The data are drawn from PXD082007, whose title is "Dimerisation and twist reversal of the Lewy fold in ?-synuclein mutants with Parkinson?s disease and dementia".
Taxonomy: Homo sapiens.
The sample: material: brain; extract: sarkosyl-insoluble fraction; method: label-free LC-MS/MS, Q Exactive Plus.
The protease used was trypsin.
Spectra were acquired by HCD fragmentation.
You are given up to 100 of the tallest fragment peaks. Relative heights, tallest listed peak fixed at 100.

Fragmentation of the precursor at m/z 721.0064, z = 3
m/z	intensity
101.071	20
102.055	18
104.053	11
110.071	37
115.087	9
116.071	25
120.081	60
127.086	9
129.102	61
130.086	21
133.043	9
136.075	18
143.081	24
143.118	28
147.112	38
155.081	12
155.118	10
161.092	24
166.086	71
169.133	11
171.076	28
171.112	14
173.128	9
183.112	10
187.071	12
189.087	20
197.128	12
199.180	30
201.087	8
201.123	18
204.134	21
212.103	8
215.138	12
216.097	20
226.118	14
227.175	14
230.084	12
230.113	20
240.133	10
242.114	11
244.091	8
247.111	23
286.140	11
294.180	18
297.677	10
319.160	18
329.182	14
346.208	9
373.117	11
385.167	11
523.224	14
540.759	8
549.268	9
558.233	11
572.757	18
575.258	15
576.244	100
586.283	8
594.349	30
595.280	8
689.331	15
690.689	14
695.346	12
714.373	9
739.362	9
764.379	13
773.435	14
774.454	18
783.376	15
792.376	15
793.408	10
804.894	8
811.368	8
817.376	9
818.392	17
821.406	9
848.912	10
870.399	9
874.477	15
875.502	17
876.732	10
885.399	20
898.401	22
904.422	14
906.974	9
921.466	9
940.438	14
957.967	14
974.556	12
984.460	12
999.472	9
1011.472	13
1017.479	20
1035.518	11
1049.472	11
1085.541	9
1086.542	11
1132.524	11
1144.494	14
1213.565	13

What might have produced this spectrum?
* VM[+15.9949]AEANHFIDLSQIPC[+57.0215]N[+0.9840]GK (confidence 99%)

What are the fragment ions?
101.071	immonium Q
102.055	immonium E
104.053	immonium M
110.071	immonium H
120.081	immonium F
129.102	y1-H2O
130.086	y1-NH3
133.043	immonium C(cam)
147.112	y1
183.112	b2-CH4SO
204.134	y2
247.111	b2
319.160	y3
329.182	int LSQ
373.117	int PC[+57.0215]N[+0.9840]
385.167	b7++
572.757	b10++
576.244	y5
689.331	y6
817.376	y7
848.912	y15-H2O++
904.422	y8
1011.472	b9-H2O
1132.524	y10
1144.494	b10

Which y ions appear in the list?
y1, y2, y3, y5, y6, y7, y8 and y10.